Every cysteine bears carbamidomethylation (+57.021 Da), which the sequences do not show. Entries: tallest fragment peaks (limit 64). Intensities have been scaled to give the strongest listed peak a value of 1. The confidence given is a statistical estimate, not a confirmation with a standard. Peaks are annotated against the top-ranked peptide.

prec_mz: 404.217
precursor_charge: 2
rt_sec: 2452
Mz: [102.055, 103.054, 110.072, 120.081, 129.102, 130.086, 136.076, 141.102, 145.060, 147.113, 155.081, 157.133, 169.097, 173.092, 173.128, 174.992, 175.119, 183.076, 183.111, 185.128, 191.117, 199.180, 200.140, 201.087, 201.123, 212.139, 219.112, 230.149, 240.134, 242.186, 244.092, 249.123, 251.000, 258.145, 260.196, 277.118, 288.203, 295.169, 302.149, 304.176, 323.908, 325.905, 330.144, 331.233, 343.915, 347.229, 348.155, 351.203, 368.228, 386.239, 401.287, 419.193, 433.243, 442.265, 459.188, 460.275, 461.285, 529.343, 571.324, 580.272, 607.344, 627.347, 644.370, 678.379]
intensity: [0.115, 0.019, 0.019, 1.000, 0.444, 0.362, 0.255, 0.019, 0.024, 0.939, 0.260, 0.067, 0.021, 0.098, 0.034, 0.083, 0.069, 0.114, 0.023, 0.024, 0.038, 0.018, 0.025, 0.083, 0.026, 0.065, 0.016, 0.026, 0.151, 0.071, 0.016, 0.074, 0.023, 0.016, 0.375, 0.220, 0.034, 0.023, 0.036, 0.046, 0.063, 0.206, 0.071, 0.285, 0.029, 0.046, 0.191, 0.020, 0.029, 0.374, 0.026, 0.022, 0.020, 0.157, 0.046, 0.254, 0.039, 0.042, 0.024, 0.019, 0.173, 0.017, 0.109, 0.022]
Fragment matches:
  102.055 a_1
  120.081 imm. F
  129.102 y_1-H2O
  130.086 y_1-NH3
  147.113 y_1
  157.133 int AI-CO
  173.092 a_2
  183.076 b_2-H2O
  185.128 int AI
  191.117 int AF-CO
  201.087 b_2
  219.112 int AF
  242.186 y_2-H2O
  249.123 int FE-CO
  260.196 y_2
  277.118 int FE
  295.169 y_5-H2O(2+)
  304.176 y_5(2+)
  330.144 b_3-H2O
  331.233 y_3
  348.155 b_3
  419.193 int AFEA
  442.265 y_4-H2O
  459.188 b_4-H2O
  460.275 y_4
  607.344 y_5
  678.379 y_6
Putative peptide: EAFEAIK, probability 0.50; or EAFEALK, probability 0.50
The sequence fits with Ile and with Leu.
Neutral mass: 806.419 Da

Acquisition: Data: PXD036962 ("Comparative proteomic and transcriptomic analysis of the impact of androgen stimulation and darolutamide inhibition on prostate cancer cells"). Taxonomy: Homo sapiens. The sample: strain: VCaP; material: prostate cancer cell line. The digesting enzyme was trypsin. Peptides were fragmented with HCD and the spectra were recorded on Q Exactive Plus.